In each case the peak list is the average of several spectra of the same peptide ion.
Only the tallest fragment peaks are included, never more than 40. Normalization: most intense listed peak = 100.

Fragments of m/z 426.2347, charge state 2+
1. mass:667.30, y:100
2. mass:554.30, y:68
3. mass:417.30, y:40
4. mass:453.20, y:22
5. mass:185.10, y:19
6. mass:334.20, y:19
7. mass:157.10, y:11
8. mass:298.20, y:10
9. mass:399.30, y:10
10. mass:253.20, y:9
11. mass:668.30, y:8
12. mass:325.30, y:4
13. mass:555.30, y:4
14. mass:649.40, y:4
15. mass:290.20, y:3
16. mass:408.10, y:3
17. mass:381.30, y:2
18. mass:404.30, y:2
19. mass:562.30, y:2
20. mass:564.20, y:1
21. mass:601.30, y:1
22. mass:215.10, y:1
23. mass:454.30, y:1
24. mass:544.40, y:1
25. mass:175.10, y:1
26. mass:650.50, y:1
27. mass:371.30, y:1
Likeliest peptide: ALITYDR [very strong]
PTMs: none; Molecular formula: C38H62N10O12; Theoretical neutral mass: 850.4549 Da; Share of listed intensity explained: 93%; Bonds covered: 5 of 6
Ions assigned: y(5) (667.30), y(4) (554.30), p-H2O^2 (417.30), y(3) (453.20), b(2) (185.10), y(5)^2 (334.20), a(2) or y(1)-H2O (157.10), b(3) (298.20), b(4) (399.30), y(5) isotope (668.30), y(5)-H2O^2 (325.30), y(4) isotope (555.30), y(2) (290.20), b(4)-H2O (381.30), b(5) (562.30), y(3) isotope (454.30), y(1) (175.10)

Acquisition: The analysed material came from Schizosaccharomyces pombe. Fragmentation | CID. Fragments were measured at unit resolution, so match them within 0.5 m/z.